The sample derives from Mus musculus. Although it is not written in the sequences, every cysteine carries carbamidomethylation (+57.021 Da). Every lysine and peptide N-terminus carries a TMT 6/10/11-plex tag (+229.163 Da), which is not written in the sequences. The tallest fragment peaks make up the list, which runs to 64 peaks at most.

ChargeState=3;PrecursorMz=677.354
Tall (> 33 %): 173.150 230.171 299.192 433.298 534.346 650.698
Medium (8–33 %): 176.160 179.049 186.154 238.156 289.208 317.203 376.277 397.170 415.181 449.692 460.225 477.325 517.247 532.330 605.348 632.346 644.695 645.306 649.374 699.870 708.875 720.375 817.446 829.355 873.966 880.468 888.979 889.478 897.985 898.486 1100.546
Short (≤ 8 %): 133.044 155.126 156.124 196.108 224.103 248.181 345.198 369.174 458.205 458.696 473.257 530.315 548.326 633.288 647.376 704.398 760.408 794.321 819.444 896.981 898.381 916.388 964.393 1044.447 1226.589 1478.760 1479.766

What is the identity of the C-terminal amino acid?
Lysine (K).

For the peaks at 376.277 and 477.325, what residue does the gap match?
The residue mass of threonine (T) is 101.048, which matches the gap of 101.048.

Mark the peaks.
230.171: cleaved tag | 369.174: a1 | 376.277: y1 | 397.170: b1 | 477.325: y2 | 530.315: int(GKD) | 532.330: y6++ | 534.346: y3 | 632.346: y4-NH3 | 644.695: precursor-H3PO4+++ | 647.376: y8++ | 649.374: y4 | 699.870: b9-H3PO4++ | 704.398: y9++ | 760.408: y10-NH3++ | 817.446: y11++

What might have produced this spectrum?
#1 S(ph)PENTEGKDGTK 0.99

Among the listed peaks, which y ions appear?
y1, y2, y3, y4, y6, y8, y9 and y11.

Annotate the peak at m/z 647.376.
m/z 647.376 corresponds to y8++, i.e. the last 8 residues (TEGKDGTK), charge 2+.

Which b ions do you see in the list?
b1.

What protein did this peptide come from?
High mobility group nucleosome-binding domain-containing protein 3 (Hmgn3, Q9DCB1), residues 6 to 17.